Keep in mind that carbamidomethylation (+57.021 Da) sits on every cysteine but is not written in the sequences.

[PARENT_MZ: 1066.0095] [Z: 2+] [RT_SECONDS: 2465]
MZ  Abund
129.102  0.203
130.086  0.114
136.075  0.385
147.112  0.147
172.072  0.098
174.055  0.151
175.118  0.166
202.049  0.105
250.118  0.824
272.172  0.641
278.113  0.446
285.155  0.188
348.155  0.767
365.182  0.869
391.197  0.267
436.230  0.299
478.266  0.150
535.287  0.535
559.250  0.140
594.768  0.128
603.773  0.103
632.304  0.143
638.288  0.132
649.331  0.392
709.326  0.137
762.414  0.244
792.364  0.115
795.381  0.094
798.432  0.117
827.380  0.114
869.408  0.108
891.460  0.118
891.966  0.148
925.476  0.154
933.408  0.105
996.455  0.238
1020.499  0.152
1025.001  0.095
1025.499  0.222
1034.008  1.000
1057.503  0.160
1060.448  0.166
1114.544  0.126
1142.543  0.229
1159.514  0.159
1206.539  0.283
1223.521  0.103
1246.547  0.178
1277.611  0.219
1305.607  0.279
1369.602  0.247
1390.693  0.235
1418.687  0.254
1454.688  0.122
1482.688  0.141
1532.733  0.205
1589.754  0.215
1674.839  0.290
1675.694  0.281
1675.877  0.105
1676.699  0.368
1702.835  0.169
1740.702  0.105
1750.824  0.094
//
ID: M(ox)SDADRLQTTAYLNGIW(diox)K [fairly high, 90%]
Molecular formula: C91H143N25O32S | Precursor error: -0.3 ppm | Explained intensity: 59% | Backbone bonds with an ion: 10 of 17 | Protein: Signal peptide peptidase SppA (sppA, A0AAJ3V9M8) | Species: Prevotella intermedia | Measured neutral mass: 2130.004 Da
Peak identities:
- y1-H2O, 129.102
- y1-NH3, 130.086
- Imm-Y, 136.075
- y1, 147.112
- int LNG, 285.155
- y2-NH3, 348.155
- y2, 365.182
- int YLN, 391.197
- y3, 478.266
- y4, 535.287
- b10-H2O^2, 559.250
- b11-H2O^2, 594.768
- b11^2, 603.773
- y5-NH3, 632.304
- y5, 649.331
- y6, 762.414
- y13^2, 798.432
- b15^2, 827.380
- b8-CH4SO, 869.408
- y15^2, 891.460
- y15^2+i, 891.966
- y7, 925.476
- b8, 933.408
- parent-CH4SO^2, 1034.008
- parent-NH3^2, 1057.503
- b11-CH4SO, 1142.543
- b11, 1206.539
- b12-CH4SO, 1305.607
- b12, 1369.602
- b13-CH4SO, 1418.687
- a13, 1454.688
- b13, 1482.688
- b14-CH4SO, 1532.733
- b15-CH4SO, 1589.754
- b16-CH4SO, 1702.835

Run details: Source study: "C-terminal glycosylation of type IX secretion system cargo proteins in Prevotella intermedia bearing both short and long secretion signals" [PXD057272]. Source species: Prevotella intermedia ATCC 25611 = DSM 20706. Experimental condition: strain: ATCC 25611; medium: brain-heart infusion and tryptic soy broth with hemin, vitamin K and cysteine; time: 24 h growth. Digestion was done with trypsin. The instrument was Orbitrap Fusion Lumos.